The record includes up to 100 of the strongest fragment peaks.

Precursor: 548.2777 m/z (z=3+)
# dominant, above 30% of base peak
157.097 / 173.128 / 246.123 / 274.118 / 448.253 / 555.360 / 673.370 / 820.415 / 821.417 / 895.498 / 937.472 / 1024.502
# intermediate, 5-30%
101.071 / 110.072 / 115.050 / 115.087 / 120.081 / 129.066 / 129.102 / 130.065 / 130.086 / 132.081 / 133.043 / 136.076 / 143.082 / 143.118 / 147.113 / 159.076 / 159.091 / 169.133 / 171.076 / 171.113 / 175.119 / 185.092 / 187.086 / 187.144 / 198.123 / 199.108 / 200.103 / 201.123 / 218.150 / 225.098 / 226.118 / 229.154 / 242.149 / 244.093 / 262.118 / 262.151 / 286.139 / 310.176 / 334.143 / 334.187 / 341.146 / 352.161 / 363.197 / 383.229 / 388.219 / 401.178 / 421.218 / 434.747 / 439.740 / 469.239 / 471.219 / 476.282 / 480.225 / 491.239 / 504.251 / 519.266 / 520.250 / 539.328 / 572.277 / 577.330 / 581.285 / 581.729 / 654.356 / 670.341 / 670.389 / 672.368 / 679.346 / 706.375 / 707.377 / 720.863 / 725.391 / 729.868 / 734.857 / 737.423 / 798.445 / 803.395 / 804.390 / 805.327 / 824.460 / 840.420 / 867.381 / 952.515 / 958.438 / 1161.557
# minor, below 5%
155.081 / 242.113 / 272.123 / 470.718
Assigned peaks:
  229.154 y(2) +PL
  383.229 y(4) +PG
  539.328 y(5) +R
  654.356 y(6) +D
  725.391 y(7) +A
  363.197 y(7)++
  840.420 y(8) +D
  937.472 y(9) +P
  469.239 y(9)++
  1024.502 y(10) +S
  1161.557 y(11) +H
  581.285 y(11)++
  679.346 y(13)++ +PV
  729.868 y(14)++ +T
  519.266 y(15)+++ +P
  185.092 b(2) +SP
  286.139 b(3) +T
  803.395 b(8)
  707.377 y(7)-H2O
  572.277 y(11)-H2O++
  670.341 y(13)-H2O++
  720.863 y(14)-H2O++
  157.097 a(2)
  334.187 internal PVH
  421.218 internal PVHS
  110.072 Imm-H
Potential peptides:
- SPTPVHSPDADRPGPL (0.99)
Mass error: +0.1 ppm | Explained intensity: 26% | Species: Homo sapiens | Measured neutral mass: 1641.811 Da | Order taken from the database: P4-V5, P13-G14, P15-L16

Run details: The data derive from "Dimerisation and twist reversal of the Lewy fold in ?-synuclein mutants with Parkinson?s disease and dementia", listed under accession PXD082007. The origin of the sample is Homo sapiens. The sample: material: brain; extract: sarkosyl-insoluble fraction; clinical group: Parkinson's disease; method: label-free LC-MS/MS, Q Exactive Plus. Proteins were proteolysed with trypsin. Dissociation method: HCD.